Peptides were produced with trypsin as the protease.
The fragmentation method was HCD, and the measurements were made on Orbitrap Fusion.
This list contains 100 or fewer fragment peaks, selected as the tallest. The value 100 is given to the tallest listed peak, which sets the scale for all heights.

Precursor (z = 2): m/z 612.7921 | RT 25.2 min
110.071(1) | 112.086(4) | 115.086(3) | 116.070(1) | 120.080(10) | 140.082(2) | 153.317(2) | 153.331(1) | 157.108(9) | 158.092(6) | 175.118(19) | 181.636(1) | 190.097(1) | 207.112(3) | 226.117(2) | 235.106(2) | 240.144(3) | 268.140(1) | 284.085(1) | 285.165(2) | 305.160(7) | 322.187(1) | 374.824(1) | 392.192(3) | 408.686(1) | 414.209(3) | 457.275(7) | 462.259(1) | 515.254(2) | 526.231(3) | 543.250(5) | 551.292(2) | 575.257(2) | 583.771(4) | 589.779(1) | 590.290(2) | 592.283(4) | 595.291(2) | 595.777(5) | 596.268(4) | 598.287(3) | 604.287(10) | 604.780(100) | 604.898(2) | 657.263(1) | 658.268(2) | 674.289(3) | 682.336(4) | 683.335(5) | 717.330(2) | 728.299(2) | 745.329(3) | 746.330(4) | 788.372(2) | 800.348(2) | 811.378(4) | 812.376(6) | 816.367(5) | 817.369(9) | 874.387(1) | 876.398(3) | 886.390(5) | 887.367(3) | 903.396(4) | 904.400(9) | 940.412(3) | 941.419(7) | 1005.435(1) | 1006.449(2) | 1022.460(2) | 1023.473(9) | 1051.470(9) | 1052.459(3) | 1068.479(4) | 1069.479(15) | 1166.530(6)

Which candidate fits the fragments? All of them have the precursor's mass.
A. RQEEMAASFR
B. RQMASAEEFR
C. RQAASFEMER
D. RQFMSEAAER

Selected: A, RQEEMAASFR. b and y ions with a match: 15 for A, 6 for B, 4 for C and 4 for D.

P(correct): 99%
Fragment matches:
175.118	y1
120.080	imm(F)
157.108	y1-18
305.160	y2-17
158.092	y1-17
816.367	b7
543.250	b4
903.396	b8
112.086	imm(R-17)
682.336	y6
1068.479	y9
811.378	y7
745.329	b6
392.192	y3-17
526.231	b4-17
674.289	b5
414.209	b3
940.412	y8
788.372	a7
728.299	b6-17
515.254	a4
551.292	y5
285.165	b2
717.330	a6
408.686	b7^2
657.263	b5-17
322.187	y2
268.140	b2-17